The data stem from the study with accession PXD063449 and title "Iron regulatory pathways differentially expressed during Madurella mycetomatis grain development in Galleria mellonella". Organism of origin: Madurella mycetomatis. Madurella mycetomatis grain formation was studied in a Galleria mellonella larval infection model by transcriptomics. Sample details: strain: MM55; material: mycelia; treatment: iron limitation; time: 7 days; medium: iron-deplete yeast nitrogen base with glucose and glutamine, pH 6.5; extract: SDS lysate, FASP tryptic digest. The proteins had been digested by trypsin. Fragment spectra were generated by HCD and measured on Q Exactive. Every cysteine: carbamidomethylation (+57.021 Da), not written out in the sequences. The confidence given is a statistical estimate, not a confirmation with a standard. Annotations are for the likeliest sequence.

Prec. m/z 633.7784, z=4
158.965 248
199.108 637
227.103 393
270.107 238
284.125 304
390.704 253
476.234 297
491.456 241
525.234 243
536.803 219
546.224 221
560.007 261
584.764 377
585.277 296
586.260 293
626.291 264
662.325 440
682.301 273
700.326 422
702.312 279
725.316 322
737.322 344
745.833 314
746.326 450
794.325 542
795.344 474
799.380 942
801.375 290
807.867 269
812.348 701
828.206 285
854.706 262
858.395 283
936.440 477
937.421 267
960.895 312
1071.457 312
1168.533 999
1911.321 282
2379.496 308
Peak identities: 662.325 [y6], 799.380 [y7], 936.440 [y8], 702.312 [y13++], 745.833 [y14++], 725.316 [b6], 812.348 [b7], 737.322 [y14-NH3++], 794.325 [b7-H2O]
Peptide call: LDHETESMVSGEGSHHHTNQGSR (90%)
PTMs: none
Chemical formula: C100H154N36O40S
Error: +0.0 ppm
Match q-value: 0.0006
From protein: Meiotically up-regulated gene 70 protein (MMYC01_205395, A0A175W073)
Location: 394-416
Measured neutral mass: 2531.084 Da
Order taken from the database: L1-E6, M8-V9, G11-H15, T18-R23